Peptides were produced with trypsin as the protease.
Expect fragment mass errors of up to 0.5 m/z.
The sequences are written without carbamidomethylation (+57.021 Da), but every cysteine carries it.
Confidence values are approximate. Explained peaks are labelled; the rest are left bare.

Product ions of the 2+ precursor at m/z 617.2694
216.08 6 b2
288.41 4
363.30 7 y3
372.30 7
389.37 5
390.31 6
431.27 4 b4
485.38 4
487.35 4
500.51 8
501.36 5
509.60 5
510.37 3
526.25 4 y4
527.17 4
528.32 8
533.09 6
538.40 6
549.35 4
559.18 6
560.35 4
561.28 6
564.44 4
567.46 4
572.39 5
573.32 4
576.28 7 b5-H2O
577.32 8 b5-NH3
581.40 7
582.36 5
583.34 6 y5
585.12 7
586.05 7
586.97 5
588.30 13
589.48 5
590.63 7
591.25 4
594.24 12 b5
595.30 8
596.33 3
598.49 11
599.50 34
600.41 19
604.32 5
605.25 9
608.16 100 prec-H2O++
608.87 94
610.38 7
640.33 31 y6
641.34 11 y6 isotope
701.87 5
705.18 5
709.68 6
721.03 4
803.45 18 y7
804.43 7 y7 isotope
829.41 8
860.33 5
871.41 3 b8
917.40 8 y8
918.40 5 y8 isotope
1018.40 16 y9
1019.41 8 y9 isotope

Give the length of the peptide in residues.
It contains 11 residues.

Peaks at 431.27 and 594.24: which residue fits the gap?
It works out to 162.97, which fits tyrosine (Y) (residue mass 163.06).

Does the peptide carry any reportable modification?
None to report.

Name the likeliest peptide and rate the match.
- TNTNYGGYGMR: confident, 99%

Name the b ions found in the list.
b2, b4, b5 and b8.